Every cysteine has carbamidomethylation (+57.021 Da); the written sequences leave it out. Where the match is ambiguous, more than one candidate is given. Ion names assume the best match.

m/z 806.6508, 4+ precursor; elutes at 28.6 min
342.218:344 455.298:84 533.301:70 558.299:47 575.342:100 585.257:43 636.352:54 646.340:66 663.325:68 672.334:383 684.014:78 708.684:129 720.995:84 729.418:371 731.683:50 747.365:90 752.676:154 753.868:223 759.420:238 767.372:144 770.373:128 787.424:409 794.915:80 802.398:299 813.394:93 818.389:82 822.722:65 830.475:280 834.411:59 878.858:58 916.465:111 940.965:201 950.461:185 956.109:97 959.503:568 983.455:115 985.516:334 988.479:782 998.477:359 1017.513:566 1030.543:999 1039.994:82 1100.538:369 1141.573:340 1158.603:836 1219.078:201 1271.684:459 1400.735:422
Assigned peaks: y5 (575.342); y7 +PD (787.424); y8 +E (916.465); y9 +T (1017.513); y14^2 (794.915); y16^2 +YE (940.965); y17^2 +D (998.477); y18^3 +K (708.684); y25^3 (988.479); b5 (646.340); b6 +L (759.420); b8 +PE (985.516); b9 +D (1100.538); b11^2 +KD (672.334); b12^2 +Y (753.868); b13^2 +E (818.389); b17^2 (1039.994); b20^2 +KTE (1219.078); b11-H2O^2 (663.325); prec-NH3^4 (802.398); internal PEDKD (585.257)
Best hit: FLDNRLPEDKDYELENSKTEPDESVLK, probability 0.99
PTMs: none | Precursor error: +5.3 ppm | Bonds covered: 14 of 26 | Residues whose order the peaks leave open: F1-L2, D3-R5, P7-E8, L14-S17, P21-D22, E23-K27

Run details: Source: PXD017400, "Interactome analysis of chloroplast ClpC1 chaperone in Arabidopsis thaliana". The sample is from Arabidopsis thaliana. Experimental condition: material: rosette leaf, StrepTactin affinity eluate. The sample was digested using trypsin. Data acquired on Q Exactive.